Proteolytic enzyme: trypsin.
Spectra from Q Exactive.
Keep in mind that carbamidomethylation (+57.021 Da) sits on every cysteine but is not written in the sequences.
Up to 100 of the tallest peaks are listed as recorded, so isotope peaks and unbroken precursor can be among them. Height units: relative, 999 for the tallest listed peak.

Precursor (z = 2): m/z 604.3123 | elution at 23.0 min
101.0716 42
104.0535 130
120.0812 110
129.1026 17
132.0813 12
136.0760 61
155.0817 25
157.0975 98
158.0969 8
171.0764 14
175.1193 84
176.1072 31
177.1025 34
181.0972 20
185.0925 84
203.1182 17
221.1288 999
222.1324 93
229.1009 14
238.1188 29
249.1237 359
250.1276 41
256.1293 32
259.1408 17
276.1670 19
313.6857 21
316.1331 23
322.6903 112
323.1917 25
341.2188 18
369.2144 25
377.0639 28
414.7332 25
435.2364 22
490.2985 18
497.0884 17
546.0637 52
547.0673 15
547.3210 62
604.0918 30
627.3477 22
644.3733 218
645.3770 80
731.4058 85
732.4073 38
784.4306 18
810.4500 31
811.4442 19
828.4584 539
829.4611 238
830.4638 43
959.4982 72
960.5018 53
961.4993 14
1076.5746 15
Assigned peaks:
- 104.0535: immonium M
- 120.0812: immonium F
- 155.0817: int PG
- 157.0975: int PS-CO
- 175.1193: y1+
- 185.0925: int PS
- 221.1288: a2+
- 222.1324: a2+ M+1
- 229.1009: int MP
- 238.1188: int PGT-H2O
- 249.1237: b2+
- 250.1276: b2+ M+1
- 256.1293: int PGT
- 259.1408: y2-NH3+
- 276.1670: y2+
- 313.6857: y6-H2O++
- 316.1331: int MPS
- 322.6903: y6++
- 323.1917: y6++ M+1
- 369.2144: int PGTI
- 414.7332: y8++
- 490.2985: y4+
- 547.3210: y5+
- 627.3477: y6-NH3+
- 644.3733: y6+
- 645.3770: y6+ M+1
- 731.4058: y7+
- 732.4073: y7+ M+1
- 810.4500: y8-H2O+
- 828.4584: y8+
- 829.4611: y8+ M+1
- 830.4638: y8+ M+2
- 959.4982: y9+
- 960.5018: y9+ M+1
- 961.4993: y9+ M+2
Candidate peptides:
1. TFMPSPGTITR (almost certain)
Modifications: none | Error: +2.8 ppm | Matched intensity: 89% | Bond coverage: 8 of 10 | Stretches of unproven order: T1-F2, T8-I9